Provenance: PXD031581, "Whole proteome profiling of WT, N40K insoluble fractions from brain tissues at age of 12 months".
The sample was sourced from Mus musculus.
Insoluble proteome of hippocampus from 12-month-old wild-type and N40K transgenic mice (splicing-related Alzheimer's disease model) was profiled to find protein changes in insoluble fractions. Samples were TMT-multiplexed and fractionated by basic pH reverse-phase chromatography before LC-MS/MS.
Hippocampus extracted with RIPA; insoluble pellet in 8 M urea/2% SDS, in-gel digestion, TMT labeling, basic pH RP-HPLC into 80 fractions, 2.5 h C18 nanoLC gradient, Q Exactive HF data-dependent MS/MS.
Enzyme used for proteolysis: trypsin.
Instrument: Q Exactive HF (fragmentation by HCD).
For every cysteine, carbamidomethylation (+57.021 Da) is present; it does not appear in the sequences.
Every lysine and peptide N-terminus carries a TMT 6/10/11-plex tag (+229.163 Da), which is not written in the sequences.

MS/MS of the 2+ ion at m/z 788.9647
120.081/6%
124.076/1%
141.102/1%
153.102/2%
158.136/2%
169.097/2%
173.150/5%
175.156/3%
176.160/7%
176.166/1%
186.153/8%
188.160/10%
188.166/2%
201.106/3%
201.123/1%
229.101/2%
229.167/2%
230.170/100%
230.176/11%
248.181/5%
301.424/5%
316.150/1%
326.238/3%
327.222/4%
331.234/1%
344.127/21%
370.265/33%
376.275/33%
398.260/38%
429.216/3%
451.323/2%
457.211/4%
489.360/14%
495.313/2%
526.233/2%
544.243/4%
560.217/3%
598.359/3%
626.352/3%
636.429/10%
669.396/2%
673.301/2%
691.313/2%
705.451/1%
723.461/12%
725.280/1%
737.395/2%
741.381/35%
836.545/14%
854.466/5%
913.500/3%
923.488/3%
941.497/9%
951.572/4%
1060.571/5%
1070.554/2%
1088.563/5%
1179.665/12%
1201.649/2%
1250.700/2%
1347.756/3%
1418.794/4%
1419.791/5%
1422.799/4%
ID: PAPMDLSFIK
Confidence in the match: 99%
Calculated monoisotopic mass: 1575.9100 Da
Mass error: +3.1 ppm
Explained intensity: 80%
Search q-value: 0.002
Neutral mass: 1575.915 Da
Residues whose order the peaks leave open: none
Ions assigned: immonium F (120.08), internal AP-CO (141.10), internal AP (169.10), internal PM-CO (201.11), internal LS (201.12), internal PM (229.10), intact tag (230.17), internal DLS (316.15), b_1 (327.22), internal PMD (344.13), a_2 (370.27), y_1 (376.28), b_2 (398.26), internal PMDL (457.21), y_2 (489.36), b_3 (495.31), internal PMDLS (544.24), a_4 (598.36), b_4 (626.35), y_3 (636.43), internal PMDLSF (691.31), y_4-H2O (705.45), y_4 (723.46), b_5 (741.38), y_5 (836.55), b_6 (854.47), a_7 (913.50), b_7-H2O (923.49), b_7 (941.50), y_6 (951.57), a_8 (1060.57), b_8-H2O (1070.55), b_8 (1088.56), y_8 (1179.67), b_9 (1201.65), y_9 (1250.70)